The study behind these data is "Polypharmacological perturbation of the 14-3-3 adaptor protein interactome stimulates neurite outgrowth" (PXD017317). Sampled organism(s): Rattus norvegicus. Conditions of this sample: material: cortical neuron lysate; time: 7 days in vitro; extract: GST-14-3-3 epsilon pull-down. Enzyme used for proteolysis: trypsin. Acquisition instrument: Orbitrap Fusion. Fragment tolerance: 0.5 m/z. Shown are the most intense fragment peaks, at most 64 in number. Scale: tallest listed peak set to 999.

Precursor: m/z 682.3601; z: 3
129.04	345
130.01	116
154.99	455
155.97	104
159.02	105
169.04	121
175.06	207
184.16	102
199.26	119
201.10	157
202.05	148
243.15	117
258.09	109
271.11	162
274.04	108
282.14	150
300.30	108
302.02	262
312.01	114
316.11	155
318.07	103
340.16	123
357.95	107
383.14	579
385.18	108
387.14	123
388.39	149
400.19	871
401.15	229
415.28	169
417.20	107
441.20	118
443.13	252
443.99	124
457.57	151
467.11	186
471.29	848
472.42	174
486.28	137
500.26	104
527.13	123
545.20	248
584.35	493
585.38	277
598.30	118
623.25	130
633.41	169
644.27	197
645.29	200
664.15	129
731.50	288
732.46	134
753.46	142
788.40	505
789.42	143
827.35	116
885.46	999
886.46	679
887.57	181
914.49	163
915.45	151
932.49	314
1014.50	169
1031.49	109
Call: KTSLDVSNSVEPGFLAPGAR - confident, 99%
Modifications: none
Formula: C89H145N25O30
Mass error: -0.2 ppm
Intensity explained: 49%
Cleavages seen: 11 of 19
Measured neutral mass: 2044.058 Da
Order not fixed by the main ion series: K1-S3, L4-D5, S7-S9, G13-F14, P17-A19
Peak labels:
y1	175.06
y4	400.19
y5	471.29
y6	584.35
y8	788.40
y9	885.46
y10	1014.50
b3^2	159.02
b5	545.20
b6	644.27
b9	932.49
b10	1031.49
y4-NH3	383.14
b8-H2O	827.35
y4 iso1	401.15
y5 iso1	472.42
y8 iso1	789.42
y9 iso1	886.46